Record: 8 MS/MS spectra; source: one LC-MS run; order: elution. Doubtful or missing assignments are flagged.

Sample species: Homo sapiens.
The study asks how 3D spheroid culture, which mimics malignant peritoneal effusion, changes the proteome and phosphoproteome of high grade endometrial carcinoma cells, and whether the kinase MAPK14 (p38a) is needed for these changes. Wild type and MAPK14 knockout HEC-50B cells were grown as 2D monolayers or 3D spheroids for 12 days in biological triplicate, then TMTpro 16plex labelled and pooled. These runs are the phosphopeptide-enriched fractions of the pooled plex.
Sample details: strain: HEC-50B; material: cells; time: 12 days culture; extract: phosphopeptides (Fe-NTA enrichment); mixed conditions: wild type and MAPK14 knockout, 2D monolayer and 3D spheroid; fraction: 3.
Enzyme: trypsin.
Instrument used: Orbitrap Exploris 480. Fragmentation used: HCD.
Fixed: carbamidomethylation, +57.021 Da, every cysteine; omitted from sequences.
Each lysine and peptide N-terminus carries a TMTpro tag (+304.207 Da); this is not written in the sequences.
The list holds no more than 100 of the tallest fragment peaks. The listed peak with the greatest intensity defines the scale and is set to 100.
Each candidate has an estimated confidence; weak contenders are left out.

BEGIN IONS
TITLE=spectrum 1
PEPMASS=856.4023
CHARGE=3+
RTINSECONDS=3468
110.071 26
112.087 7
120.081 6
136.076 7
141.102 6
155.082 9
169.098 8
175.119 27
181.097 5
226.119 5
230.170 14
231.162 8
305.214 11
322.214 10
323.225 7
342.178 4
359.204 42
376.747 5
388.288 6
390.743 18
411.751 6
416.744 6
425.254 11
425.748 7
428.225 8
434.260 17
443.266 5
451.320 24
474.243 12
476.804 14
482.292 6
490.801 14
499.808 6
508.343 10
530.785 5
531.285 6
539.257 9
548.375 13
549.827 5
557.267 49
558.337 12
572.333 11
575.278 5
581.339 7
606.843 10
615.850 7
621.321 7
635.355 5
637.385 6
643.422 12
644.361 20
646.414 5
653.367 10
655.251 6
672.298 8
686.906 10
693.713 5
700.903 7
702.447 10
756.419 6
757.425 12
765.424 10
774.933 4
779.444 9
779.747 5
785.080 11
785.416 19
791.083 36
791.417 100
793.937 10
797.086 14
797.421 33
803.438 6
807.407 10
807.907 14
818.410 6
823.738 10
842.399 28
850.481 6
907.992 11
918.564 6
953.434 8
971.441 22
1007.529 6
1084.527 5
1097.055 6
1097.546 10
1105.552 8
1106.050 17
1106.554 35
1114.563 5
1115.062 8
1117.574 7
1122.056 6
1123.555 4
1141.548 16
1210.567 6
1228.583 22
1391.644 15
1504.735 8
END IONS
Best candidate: RIS(+79.97)HSLYSGIEGLDES(+79.97)PSR, 98%
Intensity explained: 43%; Observed mass: 2566.185 Da
Peak labels: [(557.267, "y5-H3PO4"), (359.204, "y3"), (842.399, "y8-H3PO4"), (175.119, "y1"), (110.071, "imm. H"), (971.441, "y9-H3PO4"), (1228.583, "y12-H3PO4"), (644.361, "b9-H3PO4++"), (390.743, "b4-H3PO4++"), (434.260, "b5-H3PO4++"), (1141.548, "y11-H3PO4"), (1391.644, "y13-H3PO4"), (490.801, "b6-H3PO4++"), (643.422, "b3-H3PO4"), (474.243, "b5-H2O++"), (305.214, "intact tag"), (907.992, "b14-H3PO4++"), (572.333, "b7-H3PO4++"), (823.738, "p-H3PO4+++"), (765.424, "b11-H3PO4++"), (322.214, "b3-H3PO4++"), (793.937, "b12-H3PO4++"), (428.225, "y4-H3PO4"), (672.298, "y6-H3PO4"), (1504.735, "y14-H3PO4"), (231.162, "b1++"), (621.321, "b7++"), (700.903, "b10-H3PO4++"), (136.076, "imm. Y"), (615.850, "b8-H3PO4++"), (112.087, "imm. R-NH3"), (850.481, "b13-H3PO4++"), (655.251, "y5"), (531.285, "b6-H2O++ isotope"), (530.785, "b6-H2O++"), (1084.527, "y10-H3PO4"), (342.178, "y3-NH3")]

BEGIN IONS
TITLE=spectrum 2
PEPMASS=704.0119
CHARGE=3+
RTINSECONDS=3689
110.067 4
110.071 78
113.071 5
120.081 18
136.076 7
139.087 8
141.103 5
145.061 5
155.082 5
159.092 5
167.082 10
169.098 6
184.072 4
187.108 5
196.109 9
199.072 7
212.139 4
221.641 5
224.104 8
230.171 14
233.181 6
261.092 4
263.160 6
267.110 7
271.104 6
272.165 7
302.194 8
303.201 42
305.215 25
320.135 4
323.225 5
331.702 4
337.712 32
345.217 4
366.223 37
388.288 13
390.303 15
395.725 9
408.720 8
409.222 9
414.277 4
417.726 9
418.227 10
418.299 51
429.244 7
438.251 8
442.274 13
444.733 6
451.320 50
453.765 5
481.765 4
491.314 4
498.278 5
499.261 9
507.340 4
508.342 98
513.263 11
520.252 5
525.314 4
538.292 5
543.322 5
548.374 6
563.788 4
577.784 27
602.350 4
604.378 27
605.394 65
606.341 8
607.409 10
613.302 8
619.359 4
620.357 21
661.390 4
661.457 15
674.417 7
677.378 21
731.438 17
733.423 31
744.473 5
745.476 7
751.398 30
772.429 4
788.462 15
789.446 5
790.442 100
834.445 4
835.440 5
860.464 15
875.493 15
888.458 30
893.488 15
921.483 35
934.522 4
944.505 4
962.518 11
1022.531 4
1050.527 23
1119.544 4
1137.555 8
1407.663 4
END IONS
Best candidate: IWEGMESSGGS(+79.97)PGK, 99%
Intensity explained: 55%; Observed mass: 2109.014 Da
Peak labels: [(790.442, "b4"), (508.342, "y2"), (605.394, "y3"), (418.299, "b1"), (451.320, "y1"), (303.201, "y3++"), (366.223, "y5-H3PO4++"), (921.483, "b5"), (337.712, "y4-H3PO4++"), (733.423, "b3"), (604.378, "b2"), (305.215, "intact tag"), (1050.527, "b6"), (731.438, "y5-H3PO4"), (875.493, "y7-H3PO4"), (893.488, "a5"), (390.303, "a1"), (788.462, "y6-H3PO4"), (962.518, "y8-H3PO4"), (438.251, "y7-H3PO4++"), (1137.555, "b7"), (674.417, "y4-H3PO4"), (155.082, "int PG"), (159.092, "imm. W"), (145.061, "int SG"), (1119.544, "b7-H2O"), (491.314, "y2-NH3"), (1407.663, "b11-H3PO4"), (261.092, "int ME"), (772.429, "b4-H2O"), (1022.531, "a6"), (481.765, "y8-H3PO4++")]

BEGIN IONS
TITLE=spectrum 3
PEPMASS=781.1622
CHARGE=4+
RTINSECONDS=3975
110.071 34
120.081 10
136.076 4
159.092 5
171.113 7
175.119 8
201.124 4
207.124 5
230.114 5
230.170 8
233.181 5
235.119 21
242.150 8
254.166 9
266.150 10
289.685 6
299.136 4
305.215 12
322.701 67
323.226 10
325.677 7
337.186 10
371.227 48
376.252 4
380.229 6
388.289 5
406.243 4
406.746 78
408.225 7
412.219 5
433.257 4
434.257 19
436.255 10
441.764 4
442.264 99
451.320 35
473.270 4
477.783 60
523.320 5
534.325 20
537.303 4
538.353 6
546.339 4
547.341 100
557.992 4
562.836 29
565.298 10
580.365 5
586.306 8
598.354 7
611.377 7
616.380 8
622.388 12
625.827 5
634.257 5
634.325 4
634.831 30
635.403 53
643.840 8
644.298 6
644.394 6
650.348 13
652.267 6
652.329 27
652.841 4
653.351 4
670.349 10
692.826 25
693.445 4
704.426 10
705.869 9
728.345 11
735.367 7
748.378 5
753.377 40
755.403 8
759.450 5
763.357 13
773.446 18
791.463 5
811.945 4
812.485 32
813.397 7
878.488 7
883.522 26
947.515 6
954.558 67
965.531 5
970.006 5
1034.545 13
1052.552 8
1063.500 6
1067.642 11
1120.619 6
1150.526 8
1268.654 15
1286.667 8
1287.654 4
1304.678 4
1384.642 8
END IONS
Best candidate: ELPPAAAIGATSLVAAPHSSSSS(+79.97)PSK, 75%; or ELPPAAAIGATSLVAAPHSSSS(+79.97)SPSK, 10%
The doubt is over which residue is modified.
Observed mass: 3120.620 Da
Peak labels (best match): [(547.341, "b2"), (954.558, "b7"), (635.403, "y3"), (371.227, "int SLVA"), (451.320, "y1"), (110.071, "imm. H"), (812.485, "b5"), (883.522, "b6"), (692.826, "y10++"), (434.257, "b1"), (305.215, "intact tag"), (1067.642, "b8"), (728.345, "y11++"), (266.150, "int PPA"), (337.186, "int PPAA"), (704.426, "y4-H3PO4"), (1150.526, "y8"), (643.840, "y10-H3PO4++"), (242.150, "int AIG"), (1052.552, "y8-H3PO4"), (1286.667, "y10-H3PO4"), (1384.642, "y10"), (408.225, "int PPAAA"), (813.397, "y13++"), (878.488, "y6-H3PO4"), (644.298, "y9++"), (1063.500, "y7"), (644.394, "b3"), (538.353, "y2"), (230.114, "int GAT"), (791.463, "y5-H3PO4"), (965.531, "y7-H3PO4")]

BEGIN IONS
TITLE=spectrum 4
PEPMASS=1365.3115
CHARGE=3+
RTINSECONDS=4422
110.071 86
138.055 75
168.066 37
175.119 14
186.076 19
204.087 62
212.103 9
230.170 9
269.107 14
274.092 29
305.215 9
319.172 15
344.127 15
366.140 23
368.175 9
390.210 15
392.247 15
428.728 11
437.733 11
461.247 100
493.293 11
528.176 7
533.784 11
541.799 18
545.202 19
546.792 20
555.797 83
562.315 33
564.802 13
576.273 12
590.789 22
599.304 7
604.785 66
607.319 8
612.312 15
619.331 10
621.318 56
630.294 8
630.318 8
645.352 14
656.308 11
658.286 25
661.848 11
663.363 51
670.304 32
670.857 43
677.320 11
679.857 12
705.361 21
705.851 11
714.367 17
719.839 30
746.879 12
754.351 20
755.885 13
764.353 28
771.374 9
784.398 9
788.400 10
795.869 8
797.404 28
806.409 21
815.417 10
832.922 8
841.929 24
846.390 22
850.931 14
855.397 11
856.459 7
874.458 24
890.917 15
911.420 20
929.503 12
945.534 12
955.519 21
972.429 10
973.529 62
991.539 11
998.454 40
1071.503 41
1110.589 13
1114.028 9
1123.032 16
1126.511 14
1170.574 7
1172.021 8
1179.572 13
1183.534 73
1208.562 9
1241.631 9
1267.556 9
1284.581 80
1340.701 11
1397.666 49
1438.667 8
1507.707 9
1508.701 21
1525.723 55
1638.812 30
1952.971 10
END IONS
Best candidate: STST(+79.97)PNVHMVSTTAPMDSNLIQLTGQSFSTDAAGSR, 55%; or STS(+79.97)TPNVHMVSTTAPMDSNLIQLTGQSFSTDAAGSR, 45%
The doubt is over which residue is modified.
Observed mass: 4092.913 Da
Peak labels (best match): [(461.247, "y5"), (110.071, "imm. H"), (555.797, "b8-H3PO4++"), (1284.581, "y13"), (1183.534, "y12"), (604.785, "b8++"), (973.529, "b7-H3PO4"), (621.318, "b9-H3PO4++"), (663.363, "b4-H3PO4"), (1397.666, "y14"), (670.857, "b10-H3PO4++"), (1071.503, "b7"), (998.454, "y10"), (562.315, "b3-H2O"), (670.304, "b9++"), (719.839, "b10++"), (1638.812, "y16"), (764.353, "y8"), (658.286, "int PMDSNL"), (874.458, "b6-H3PO4"), (754.351, "b11-H2O++"), (911.420, "y9"), (545.202, "int PMDSN"), (714.367, "b11-H3PO4++"), (1123.032, "b19-H3PO4++"), (319.172, "y3"), (344.127, "int PMD"), (392.247, "b1"), (390.210, "y4"), (890.917, "b14-H2O++"), (175.119, "y1"), (850.931, "b14-H3PO4++"), (269.107, "int HM"), (1126.511, "y11"), (1110.589, "b8-H3PO4"), (1179.572, "b20-H3PO4++"), (576.273, "y6"), (1340.701, "b10-H3PO4"), (677.320, "y7"), (855.397, "b13-H2O++"), (493.293, "b2"), (972.429, "b6"), (815.417, "b13-H3PO4++"), (1952.971, "y19"), (305.215, "intact tag"), (1241.631, "b9-H3PO4"), (368.175, "int VHM"), (1208.562, "b8"), (1267.556, "y13-NH3"), (212.103, "int PN"), (1438.667, "b10"), (1172.021, "b19++")]

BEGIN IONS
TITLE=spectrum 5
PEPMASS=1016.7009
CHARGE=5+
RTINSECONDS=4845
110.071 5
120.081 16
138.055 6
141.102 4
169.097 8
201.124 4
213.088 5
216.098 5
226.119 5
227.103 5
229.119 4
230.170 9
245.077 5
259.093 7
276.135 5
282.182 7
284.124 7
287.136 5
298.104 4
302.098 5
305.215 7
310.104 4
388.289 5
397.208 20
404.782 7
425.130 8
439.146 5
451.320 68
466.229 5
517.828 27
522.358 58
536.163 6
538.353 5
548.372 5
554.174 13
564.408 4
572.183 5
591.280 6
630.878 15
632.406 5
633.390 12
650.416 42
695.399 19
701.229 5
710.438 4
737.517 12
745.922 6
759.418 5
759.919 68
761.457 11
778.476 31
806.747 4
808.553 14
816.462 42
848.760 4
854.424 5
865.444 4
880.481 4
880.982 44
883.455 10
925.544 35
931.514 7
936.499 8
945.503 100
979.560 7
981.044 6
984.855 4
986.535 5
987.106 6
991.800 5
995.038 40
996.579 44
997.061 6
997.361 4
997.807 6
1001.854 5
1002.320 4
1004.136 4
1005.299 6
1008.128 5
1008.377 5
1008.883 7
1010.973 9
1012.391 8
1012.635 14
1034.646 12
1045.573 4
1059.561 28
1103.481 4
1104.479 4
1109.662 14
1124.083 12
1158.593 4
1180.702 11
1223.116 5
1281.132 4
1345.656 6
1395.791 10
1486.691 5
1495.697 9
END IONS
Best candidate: KAPEPEEEIEEVEES(+79.97)EDEGEDPALDSLSQAIAFQQAK, 95%
Intensity explained: 75%; Observed mass: 5078.468 Da
Peak labels: [(945.503, "b11++"), (759.919, "b8++"), (451.320, "y1"), (522.358, "y2"), (880.982, "b10++"), (996.579, "y6"), (816.462, "b9++"), (650.416, "y3"), (995.038, "b12++"), (925.544, "y5"), (778.476, "y4"), (1059.561, "b13++"), (517.828, "b4++"), (397.208, "int DPAL"), (695.399, "b7++"), (120.081, "imm. F"), (630.878, "b6++"), (808.553, "b2"), (1109.662, "y7"), (1034.646, "b4"), (737.517, "b1"), (1124.083, "b14++"), (633.390, "y3-NH3"), (1180.702, "y8"), (1395.791, "y10"), (1495.697, "b21-H3PO4++"), (169.097, "int AP"), (936.499, "b11-H2O++"), (979.560, "y6-NH3"), (305.215, "intact tag"), (282.182, "int PAL"), (404.782, "b2++"), (259.093, "int EE"), (284.124, "int DPA"), (245.077, "int ED"), (276.135, "int FQ"), (302.098, "int DEG"), (287.136, "int SQA"), (1223.116, "b16-H3PO4++"), (216.098, "int SQ"), (227.103, "int PE"), (213.088, "int DP"), (632.406, "y3-H2O"), (1158.593, "b15-H3PO4++"), (229.119, "int EV"), (141.102, "int AP-CO"), (201.124, "int SL")]

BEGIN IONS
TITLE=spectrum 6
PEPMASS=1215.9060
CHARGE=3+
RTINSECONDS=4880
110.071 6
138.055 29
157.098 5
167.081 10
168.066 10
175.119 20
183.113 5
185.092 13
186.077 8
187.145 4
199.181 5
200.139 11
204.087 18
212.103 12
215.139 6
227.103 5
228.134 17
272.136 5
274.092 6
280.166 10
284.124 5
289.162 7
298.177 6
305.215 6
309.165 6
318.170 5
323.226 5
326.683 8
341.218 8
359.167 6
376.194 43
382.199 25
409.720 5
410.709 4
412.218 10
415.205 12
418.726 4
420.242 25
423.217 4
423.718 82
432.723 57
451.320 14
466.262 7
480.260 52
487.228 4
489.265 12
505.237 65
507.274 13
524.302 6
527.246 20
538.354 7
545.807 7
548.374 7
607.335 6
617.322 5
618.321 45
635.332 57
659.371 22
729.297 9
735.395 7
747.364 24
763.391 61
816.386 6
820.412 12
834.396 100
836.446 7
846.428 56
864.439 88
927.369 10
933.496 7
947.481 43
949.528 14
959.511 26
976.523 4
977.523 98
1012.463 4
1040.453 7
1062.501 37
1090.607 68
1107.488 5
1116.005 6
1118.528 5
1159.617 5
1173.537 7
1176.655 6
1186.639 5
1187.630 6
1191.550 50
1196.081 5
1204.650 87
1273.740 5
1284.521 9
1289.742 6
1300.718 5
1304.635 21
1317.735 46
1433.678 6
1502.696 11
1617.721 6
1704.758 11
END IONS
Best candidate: DSQQTLINIPSLNDSDS(+79.97)EIEDISEIESNR, 85%; or DSQQTLINIPSLNDS(+79.97)DSEIEDISEIESNR, 10%
The doubt is over which residue is modified.
Intensity explained: 72%; Observed mass: 3644.696 Da
Peak labels (best match): [(834.396, "y7"), (977.523, "b6"), (864.439, "b5"), (1204.650, "b8"), (1090.607, "b7"), (505.237, "y4"), (763.391, "b4"), (635.332, "b3"), (846.428, "b5-H2O"), (1191.550, "y10"), (1317.735, "b9"), (618.321, "y5"), (376.194, "y3"), (947.481, "y8"), (1062.501, "y9"), (959.511, "b6-H2O"), (420.242, "b1"), (747.364, "y6"), (1304.635, "y11"), (175.119, "y1"), (527.246, "int PSLND"), (228.134, "int IN"), (949.528, "a6"), (185.092, "int PS"), (507.274, "b2"), (489.265, "b2-H2O"), (1502.696, "y13-H3PO4"), (200.139, "int IN-CO"), (1704.758, "y15-H3PO4"), (167.081, "int PS-H2O"), (280.166, "int IPS-H2O"), (412.218, "int NIPS"), (341.218, "int LIN"), (289.162, "y2"), (735.395, "a4"), (1173.537, "y10-H2O"), (836.446, "a5"), (1433.678, "y12"), (1187.630, "b8-NH3"), (298.177, "int IPS"), (1617.721, "y14-H3PO4"), (359.167, "y3-NH3"), (1176.655, "a8"), (816.386, "y7-H2O"), (215.139, "int TL"), (1289.742, "a9"), (305.215, "intact tag"), (607.335, "a3"), (1116.005, "y20-H3PO4++"), (157.098, "int PS-CO"), (617.322, "b3-H2O"), (1186.639, "b8-H2O"), (272.136, "y2-NH3"), (1300.718, "b9-NH3"), (487.228, "y4-H2O"), (187.145, "int TL-CO")]

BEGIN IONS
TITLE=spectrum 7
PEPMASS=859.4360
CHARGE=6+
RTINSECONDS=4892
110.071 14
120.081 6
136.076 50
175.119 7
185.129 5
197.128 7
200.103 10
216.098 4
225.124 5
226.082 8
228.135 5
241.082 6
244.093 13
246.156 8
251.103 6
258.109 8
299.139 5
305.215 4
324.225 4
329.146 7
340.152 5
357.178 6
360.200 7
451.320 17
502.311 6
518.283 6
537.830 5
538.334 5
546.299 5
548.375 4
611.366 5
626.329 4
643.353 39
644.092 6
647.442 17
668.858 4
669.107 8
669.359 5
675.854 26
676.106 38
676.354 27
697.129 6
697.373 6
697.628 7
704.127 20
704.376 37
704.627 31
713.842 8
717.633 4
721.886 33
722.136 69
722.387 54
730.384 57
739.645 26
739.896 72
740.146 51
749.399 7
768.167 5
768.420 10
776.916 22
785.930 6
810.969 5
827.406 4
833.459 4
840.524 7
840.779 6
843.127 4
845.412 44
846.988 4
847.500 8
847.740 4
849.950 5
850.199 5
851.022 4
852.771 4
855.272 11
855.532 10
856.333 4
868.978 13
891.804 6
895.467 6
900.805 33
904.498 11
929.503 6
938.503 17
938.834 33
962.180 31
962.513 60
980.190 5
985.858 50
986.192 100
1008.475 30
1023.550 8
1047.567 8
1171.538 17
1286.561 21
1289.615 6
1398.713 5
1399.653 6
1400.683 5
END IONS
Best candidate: KHEAFESDLAAHQDRVEQIAAIAQELNELDYYDSPSVNAR, 99%
Intensity explained: 48%; Observed mass: 5150.572 Da
Peak labels: [(986.192, "b21+++ isotope"), (962.513, "b20+++ isotope"), (730.384, "y7"), (136.076, "imm. Y"), (985.858, "b21+++"), (845.412, "y8"), (643.353, "y6"), (900.805, "b18+++"), (938.834, "b19+++ isotope"), (962.180, "b20+++"), (1008.475, "y9"), (776.916, "b8++"), (1286.561, "y11"), (938.503, "b19+++"), (1171.538, "y10"), (110.071, "imm. H"), (868.978, "b10++"), (904.498, "b11++"), (713.842, "y38^6"), (1023.550, "b22+++"), (246.156, "y2"), (329.146, "int AQE"), (360.200, "y3"), (175.119, "y1"), (502.311, "b3++"), (357.178, "int VEQ"), (1399.653, "y12"), (120.081, "imm. F"), (518.283, "b8+++"), (546.299, "y5"), (538.334, "b4++ isotope"), (537.830, "b4++"), (611.366, "b5++"), (833.459, "b9++"), (626.329, "y6-NH3"), (305.215, "intact tag"), (827.406, "y8-H2O")]

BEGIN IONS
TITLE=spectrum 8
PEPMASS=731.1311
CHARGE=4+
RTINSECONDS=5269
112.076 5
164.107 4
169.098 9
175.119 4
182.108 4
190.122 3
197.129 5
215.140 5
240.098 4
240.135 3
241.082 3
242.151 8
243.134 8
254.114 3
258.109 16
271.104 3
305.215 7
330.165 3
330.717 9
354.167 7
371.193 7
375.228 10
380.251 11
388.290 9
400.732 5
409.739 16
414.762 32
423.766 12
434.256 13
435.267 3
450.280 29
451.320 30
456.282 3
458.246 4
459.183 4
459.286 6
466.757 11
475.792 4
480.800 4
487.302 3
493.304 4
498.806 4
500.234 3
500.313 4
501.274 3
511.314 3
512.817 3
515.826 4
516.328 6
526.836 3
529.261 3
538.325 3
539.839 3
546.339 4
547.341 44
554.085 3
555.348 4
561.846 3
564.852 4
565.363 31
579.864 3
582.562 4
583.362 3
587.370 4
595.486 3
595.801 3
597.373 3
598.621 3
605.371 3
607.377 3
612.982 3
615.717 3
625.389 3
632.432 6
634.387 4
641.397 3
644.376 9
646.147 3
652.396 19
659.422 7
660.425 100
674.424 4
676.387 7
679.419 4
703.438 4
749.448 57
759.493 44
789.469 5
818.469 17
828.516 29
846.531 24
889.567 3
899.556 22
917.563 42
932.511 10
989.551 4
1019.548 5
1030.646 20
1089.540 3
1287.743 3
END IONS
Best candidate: ELLVSALQELESSTSNS(+79.97)PSNK, 99%
Intensity explained: 64%; Observed mass: 2920.495 Da
Peak labels: [(660.425, "b3"), (749.448, "y4"), (759.493, "b4"), (547.341, "b2"), (917.563, "b6"), (565.363, "y2"), (451.320, "y1"), (828.516, "b5-H2O"), (846.531, "b5"), (899.556, "b6-H2O"), (1030.646, "b7"), (652.396, "y3"), (818.469, "y5-H3PO4"), (258.109, "int QE"), (409.739, "y5-H3PO4++"), (434.256, "b1"), (466.757, "y6-H3PO4++"), (932.511, "y6-H3PO4"), (375.228, "y4++"), (242.151, "int LQ"), (243.134, "int EL"), (305.215, "intact tag"), (371.193, "int LQE"), (632.432, "a3"), (1019.548, "y7-H3PO4"), (215.140, "int EL-CO"), (240.098, "int QE-H2O"), (634.387, "y3-H2O"), (500.234, "int QELE"), (330.165, "int LES"), (1287.743, "b9"), (889.567, "a6")]